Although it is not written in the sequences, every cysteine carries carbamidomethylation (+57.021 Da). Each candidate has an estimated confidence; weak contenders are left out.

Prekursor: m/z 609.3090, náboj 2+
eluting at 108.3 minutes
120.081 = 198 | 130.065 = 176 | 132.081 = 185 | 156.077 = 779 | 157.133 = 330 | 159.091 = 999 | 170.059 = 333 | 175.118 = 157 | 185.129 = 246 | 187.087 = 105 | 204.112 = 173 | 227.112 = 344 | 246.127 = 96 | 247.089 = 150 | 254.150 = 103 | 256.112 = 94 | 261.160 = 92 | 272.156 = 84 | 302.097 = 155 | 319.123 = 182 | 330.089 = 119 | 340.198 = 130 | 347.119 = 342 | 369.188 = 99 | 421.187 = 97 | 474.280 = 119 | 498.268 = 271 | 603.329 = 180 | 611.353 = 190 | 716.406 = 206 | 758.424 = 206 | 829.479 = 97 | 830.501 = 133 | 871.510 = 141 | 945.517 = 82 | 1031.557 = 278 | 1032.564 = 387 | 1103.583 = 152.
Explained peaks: 156.077: y(1); 227.112: y(2); 340.198: y(3); 498.268: y(5); 611.353: y(6); 758.424: y(7); 871.510: y(8); 347.119: b(2); 319.123: a(2); 157.133: internal-LA-CO; 185.129: internal-LA; 261.160: internal-LF; 120.081: immonium F; 159.091: immonium W
Candidate sequences:
  WCLFLGTLAH (firm)
Formula: C58H84N14O13S | Calculated mass: 1216.6063 Da | Intensity explained: 54% | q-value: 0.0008 | From protein: Alpha-N-acetylglucosaminidase (Naglu, D3ZZL3) | Location: 673-682 | Taxon: Rattus norvegicus | Specificity: one end was not made by the enzyme

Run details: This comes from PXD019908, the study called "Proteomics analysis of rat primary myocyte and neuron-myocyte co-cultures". This one is from Rattus norvegicus. The study asks how sympathetic neurons affect cardiomyocyte network dynamics and conduction, using neonatal rat cardiomyocyte monocultures and sympathetic stellate neuron–cardiomyocyte co-cultures. Label-free proteomics compared co-cultures with myocyte monocultures. Only the co-culture runs are in this set. Proteins were subjected to digestion with trypsin. For these measurements the instrument was Q Exactive.